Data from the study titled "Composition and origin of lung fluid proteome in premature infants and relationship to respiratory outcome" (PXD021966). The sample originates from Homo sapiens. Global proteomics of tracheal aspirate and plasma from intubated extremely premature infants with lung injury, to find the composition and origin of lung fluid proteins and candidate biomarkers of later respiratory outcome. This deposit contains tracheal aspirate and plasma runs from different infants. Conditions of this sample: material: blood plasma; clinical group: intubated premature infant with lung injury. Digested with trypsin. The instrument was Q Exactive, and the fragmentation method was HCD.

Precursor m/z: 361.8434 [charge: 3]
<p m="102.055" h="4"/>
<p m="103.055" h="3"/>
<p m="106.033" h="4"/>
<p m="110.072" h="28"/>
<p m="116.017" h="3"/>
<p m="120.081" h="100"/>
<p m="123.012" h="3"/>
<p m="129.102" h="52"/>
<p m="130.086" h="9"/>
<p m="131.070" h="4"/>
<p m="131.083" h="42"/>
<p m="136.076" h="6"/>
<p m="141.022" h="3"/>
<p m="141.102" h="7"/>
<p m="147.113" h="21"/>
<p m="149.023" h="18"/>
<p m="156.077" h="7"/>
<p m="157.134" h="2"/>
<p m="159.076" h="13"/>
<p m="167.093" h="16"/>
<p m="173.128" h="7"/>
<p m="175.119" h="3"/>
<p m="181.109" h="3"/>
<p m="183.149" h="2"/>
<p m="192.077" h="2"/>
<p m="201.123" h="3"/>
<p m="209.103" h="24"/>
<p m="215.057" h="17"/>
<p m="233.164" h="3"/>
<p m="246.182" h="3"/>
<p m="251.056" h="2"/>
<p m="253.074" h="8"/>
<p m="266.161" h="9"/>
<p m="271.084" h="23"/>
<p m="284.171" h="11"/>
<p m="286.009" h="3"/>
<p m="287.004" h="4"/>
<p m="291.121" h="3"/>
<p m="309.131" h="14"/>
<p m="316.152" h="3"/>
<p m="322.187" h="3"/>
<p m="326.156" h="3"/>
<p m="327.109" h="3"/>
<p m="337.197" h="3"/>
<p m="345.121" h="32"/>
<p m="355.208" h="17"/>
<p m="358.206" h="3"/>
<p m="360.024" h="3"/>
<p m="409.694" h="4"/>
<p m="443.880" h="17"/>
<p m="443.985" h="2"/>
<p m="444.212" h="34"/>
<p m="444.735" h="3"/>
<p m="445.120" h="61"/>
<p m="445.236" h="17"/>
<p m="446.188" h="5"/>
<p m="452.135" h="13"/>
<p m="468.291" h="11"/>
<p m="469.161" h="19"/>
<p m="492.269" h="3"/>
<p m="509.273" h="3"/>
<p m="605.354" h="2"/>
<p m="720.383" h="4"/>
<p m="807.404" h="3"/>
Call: (+57.02)-HNC(+57.02)FLAHK
How sure: more likely than not
Alternatives: H(+57.02)NC(+57.02)FLAHK [less likely]
Precursor neutral mass: 1082.508 Da
Assignments, assuming the first: 110.07 = imm. H, 120.08 = imm. F, 129.10 = y1-H2O, 130.09 = y1-NH3, 147.11 = y1, 167.09 = a1, 266.16 = y2-H2O, 284.17 = y2, 291.12 = b2-H2O, 309.13 = b2, 322.19 = internal-LAH, 337.20 = y3-H2O, 355.21 = y3, 452.14 = b3-NH3, 468.29 = y4, 469.16 = b3